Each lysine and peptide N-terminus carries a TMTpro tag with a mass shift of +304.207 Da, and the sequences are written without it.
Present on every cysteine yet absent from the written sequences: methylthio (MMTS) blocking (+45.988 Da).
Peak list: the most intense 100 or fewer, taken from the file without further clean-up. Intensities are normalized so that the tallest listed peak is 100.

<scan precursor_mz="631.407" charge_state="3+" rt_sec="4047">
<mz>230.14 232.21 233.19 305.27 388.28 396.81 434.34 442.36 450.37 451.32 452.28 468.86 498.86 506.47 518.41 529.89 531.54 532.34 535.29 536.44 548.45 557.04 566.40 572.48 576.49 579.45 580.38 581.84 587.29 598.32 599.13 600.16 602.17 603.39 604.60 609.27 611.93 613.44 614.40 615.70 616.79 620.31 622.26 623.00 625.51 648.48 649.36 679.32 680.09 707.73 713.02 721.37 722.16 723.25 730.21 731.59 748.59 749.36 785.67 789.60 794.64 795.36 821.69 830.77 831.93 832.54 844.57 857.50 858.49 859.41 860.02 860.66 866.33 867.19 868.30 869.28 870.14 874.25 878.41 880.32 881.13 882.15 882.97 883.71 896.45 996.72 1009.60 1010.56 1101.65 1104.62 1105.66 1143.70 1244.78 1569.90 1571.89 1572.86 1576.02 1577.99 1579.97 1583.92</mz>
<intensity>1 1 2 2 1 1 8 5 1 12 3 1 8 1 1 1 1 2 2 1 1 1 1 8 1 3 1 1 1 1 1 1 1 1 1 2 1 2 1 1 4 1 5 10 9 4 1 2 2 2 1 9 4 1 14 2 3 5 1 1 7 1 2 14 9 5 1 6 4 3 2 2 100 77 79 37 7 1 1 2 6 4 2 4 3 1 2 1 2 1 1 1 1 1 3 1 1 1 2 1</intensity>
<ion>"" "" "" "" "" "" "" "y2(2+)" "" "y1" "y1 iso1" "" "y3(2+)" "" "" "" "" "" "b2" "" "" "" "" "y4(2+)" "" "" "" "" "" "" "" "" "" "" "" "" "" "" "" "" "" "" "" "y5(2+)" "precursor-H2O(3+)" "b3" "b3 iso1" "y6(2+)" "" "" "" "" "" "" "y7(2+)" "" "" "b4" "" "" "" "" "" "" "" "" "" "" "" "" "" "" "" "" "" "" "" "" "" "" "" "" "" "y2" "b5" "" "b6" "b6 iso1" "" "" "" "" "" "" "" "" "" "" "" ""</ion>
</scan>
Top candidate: ETLTFLKK [99%]
Calculated mass: 1891.1964 Da
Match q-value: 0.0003
Protein match: Protein ELYS (AHCTF1, Q8WYP5)
Location: 498-505
Measured neutral mass: 1891.199 Da
Stretches of unproven order: none

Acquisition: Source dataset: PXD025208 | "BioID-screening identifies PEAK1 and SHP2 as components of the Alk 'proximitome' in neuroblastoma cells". organism=Homo sapiens. Sample details: strain: neuroblastoma cell line expressing inducible ALK-BirA*; material: cells; extract: streptavidin pull-down of biotinylated proteins. Proteolytic enzyme: trypsin. Precursors were fragmented using CID; instrument: Orbitrap Fusion Lumos. MS2 resolution: low (0.5 m/z tolerance).